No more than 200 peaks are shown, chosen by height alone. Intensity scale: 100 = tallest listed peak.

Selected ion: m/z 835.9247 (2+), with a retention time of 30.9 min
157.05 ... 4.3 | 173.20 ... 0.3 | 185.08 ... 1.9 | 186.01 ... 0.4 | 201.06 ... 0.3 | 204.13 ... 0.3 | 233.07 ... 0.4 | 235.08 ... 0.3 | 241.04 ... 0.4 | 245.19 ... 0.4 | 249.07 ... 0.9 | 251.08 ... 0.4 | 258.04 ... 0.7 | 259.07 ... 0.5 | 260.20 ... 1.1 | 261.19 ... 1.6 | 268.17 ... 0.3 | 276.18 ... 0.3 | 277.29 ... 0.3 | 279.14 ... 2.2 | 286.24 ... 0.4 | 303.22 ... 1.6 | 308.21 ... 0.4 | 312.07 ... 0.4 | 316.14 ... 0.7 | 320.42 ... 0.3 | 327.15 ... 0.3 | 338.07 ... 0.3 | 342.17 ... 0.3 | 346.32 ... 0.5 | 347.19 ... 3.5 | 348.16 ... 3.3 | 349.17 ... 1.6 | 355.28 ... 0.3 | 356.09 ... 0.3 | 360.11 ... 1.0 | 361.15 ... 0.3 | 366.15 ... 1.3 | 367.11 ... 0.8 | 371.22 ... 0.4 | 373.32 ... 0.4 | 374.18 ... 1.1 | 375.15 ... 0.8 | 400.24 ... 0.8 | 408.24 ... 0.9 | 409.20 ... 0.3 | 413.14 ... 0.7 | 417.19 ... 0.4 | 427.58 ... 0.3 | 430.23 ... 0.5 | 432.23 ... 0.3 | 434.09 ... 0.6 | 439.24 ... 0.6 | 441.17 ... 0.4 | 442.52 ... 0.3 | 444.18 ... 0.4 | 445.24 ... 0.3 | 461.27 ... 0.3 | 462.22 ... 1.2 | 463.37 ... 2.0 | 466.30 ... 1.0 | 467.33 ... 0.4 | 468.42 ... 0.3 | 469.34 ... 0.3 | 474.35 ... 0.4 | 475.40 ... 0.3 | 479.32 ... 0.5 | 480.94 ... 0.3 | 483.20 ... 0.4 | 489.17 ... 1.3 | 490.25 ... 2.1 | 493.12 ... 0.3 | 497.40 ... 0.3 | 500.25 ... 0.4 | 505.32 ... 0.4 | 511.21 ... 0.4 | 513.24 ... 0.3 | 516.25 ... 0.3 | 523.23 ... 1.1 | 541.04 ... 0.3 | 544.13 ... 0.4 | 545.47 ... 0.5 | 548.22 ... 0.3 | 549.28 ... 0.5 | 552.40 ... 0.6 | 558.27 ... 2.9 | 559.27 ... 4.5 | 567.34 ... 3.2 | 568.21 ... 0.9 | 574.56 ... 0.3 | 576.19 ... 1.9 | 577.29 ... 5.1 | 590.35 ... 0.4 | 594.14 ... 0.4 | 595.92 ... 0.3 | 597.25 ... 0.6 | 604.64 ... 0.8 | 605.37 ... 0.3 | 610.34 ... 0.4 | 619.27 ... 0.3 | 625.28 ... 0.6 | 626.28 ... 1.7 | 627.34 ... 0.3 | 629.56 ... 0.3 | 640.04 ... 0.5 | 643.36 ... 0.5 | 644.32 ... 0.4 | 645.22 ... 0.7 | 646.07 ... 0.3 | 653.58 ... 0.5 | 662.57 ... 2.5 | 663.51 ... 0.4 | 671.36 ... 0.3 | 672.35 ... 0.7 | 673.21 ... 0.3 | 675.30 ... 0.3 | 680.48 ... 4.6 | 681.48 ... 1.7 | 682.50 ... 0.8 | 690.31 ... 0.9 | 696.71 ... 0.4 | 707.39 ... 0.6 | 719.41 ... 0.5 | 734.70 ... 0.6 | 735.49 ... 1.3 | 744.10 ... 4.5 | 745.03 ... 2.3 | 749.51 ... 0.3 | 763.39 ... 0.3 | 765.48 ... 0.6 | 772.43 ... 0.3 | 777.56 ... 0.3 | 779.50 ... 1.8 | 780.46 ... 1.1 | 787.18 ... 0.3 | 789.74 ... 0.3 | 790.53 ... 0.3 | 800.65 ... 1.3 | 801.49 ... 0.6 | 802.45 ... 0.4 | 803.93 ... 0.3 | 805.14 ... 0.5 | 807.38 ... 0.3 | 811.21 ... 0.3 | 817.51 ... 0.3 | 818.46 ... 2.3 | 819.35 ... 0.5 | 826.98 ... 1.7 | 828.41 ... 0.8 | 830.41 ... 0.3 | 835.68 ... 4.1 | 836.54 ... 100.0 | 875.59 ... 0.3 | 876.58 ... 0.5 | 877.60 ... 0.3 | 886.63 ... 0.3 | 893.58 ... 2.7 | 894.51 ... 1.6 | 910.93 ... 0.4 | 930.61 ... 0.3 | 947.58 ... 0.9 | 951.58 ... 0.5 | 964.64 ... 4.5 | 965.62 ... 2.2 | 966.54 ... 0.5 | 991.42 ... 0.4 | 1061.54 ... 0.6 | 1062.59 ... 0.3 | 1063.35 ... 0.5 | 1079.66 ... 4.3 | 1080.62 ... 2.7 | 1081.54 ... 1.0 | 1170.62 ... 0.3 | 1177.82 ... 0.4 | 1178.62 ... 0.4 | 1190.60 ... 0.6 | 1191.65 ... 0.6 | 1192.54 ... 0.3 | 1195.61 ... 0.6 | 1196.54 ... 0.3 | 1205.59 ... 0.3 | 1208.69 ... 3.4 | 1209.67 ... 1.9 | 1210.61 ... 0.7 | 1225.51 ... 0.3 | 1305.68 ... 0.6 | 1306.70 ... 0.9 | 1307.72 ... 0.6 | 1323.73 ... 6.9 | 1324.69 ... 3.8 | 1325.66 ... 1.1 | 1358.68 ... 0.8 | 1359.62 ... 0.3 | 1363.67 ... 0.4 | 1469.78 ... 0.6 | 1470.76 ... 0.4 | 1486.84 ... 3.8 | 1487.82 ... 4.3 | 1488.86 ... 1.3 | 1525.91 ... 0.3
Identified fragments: 303.22 y2, 466.30 y3, 567.34 y4, 680.48 y5, 779.50 y6, 893.58 y7, 964.64 y8, 1079.66 y9, 1208.69 y10, 1323.73 y11, 662.57 y11 2+, 1486.84 y12, 744.10 y12 2+, 800.65 y13 2+, 185.08 b2, 463.37 b4, 707.39 b6, 991.42 b9, 1205.59 b11, 286.24 y2-NH3, 875.59 y7-H2O, 876.58 y7-NH3, 947.58 y8-NH3, 1305.68 y11-H2O, 1306.70 y11-NH3, 1469.78 y12-NH3, 157.05 a2, 826.98 p-H2O 2+, 467.33 y3 iso1, 568.21 y4 iso1, 681.48 y5 iso1, 780.46 y6 iso1, 877.60 y7-NH3 iso1, 894.51 y7 iso1, 965.62 y8 iso1, 1080.62 y9 iso1, 1209.67 y10 iso1, 1307.72 y11-NH3 iso1, 1324.69 y11 iso1, 1470.76 y12-NH3 iso1, 1487.82 y12 iso1
First choice: ALYDEDANVLTYRK (99%)
Mods: none | Calculated monoisotopic mass: 1669.8312 Da | Mass error: +2.2 ppm | Intensity explained: 28% | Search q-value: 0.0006 | Neutral mass: 1669.835 Da

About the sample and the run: Conditions of this sample: organism: enrichment culture (Acetobacterium wieringae and Comamonas sp.); material: cells; medium: H2/bicarbonate minimal medium; treatment: no isoprene; time: 10 days. The protease here was trypsin. Instrument: Orbitrap Fusion Lumos, HCD. Fragment m/z values are accurate only to about 0.5.